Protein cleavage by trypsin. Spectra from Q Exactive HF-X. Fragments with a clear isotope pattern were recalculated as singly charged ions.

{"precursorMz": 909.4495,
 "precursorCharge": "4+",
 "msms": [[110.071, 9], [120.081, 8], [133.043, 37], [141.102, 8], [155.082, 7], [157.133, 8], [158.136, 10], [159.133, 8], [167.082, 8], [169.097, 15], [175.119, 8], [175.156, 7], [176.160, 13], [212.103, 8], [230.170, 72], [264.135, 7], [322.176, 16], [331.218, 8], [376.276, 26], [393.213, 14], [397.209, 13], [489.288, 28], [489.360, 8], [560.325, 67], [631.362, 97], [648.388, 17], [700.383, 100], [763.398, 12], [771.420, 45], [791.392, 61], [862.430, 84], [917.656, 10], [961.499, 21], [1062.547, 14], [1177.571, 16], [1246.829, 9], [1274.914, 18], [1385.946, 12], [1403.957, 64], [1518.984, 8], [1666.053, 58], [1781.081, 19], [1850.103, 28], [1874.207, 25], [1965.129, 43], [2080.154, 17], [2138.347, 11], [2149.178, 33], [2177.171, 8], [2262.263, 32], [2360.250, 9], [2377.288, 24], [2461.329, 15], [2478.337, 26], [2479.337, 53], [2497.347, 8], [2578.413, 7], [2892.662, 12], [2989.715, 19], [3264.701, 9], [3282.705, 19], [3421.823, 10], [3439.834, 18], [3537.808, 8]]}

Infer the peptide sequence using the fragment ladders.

The 4+ precursor ion, m/z 909.4495, has neutral mass 3633.769 Da.

y-ion ladder, read starting at the C-terminus, from H2O plus a proton (19.018):
y1 376.276: +357.258 = K(+229.16)
y2 489.360: +113.084 = L/I
y4 917.656: +428.296 = a gap that could be A + K(+229.16)
y5 1274.914: +357.258 = K(+229.16)
y6 1403.957: +129.043 = E
y7 1518.984: +115.027 = D
y8 1666.053: +147.069 = F
y9 1781.081: +115.028 = D
Taking the last y ion from MH+ leaves 1853.70 = a gap, left open

Stepping through the b ions from the N-terminus, beginning from a proton (1.007):
b1 331.218: +330.211 = T with the terminal +229.16
b3 489.288: +158.070 = a gap that could be A + S, or G + T
b4 560.325: +71.037 = A
b5 631.362: +71.037 = A
b6 791.392: +160.030 = C(+57.02)
b7 862.430: +71.038 = A
b8 961.499: +99.069 = V
b9 1062.547: +101.048 = T
b10 1177.571: +115.024 = D

Between the cleavages of b 1177.571 and y 1781.081, by the precursor mass: 677.13 = a gap, left open

Together the steps give (+229.16)-T{158.070}AAC(+57.02)AVTD{677.13}DFDEK(+229.16){428.296}LK(+229.16), with each open stretch written as its mass. I and L are not distinguished.

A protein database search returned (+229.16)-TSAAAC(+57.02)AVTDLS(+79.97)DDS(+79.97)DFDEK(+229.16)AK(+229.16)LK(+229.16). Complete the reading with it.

158.070 = SA (calculated 158.069)
677.13 = LS(+79.97)DDS(+79.97) (calculated 677.135)
428.296 = AK(+229.16) (calculated 428.295)
Whole peptide: calculated 3633.770 Da, measured 3633.769.

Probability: 99%
Fragment matches: immonium F at 120.081; immonium C(cam) at 133.043; cleaved tag at 230.170; b(1) at 331.218; y(1) at 376.276; b(3) at 489.288; y(2) at 489.360; b(4) at 560.325; b(5) at 631.362; a(6) at 763.398; b(6) at 791.392; b(7) at 862.430; y(4) at 917.656; b(8) at 961.499; b(9) at 1062.547; b(10) at 1177.571; y(5) at 1274.914; y(6)-H2O at 1385.946; y(6) at 1403.957; y(7) at 1518.984; y(8) at 1666.053; y(9) at 1781.081; y(10)-H3PO4 at 1850.103; y(11)-H3PO4 at 1965.129; y(12)-H3PO4 at 2080.154; y(14)-H3PO4 at 2360.250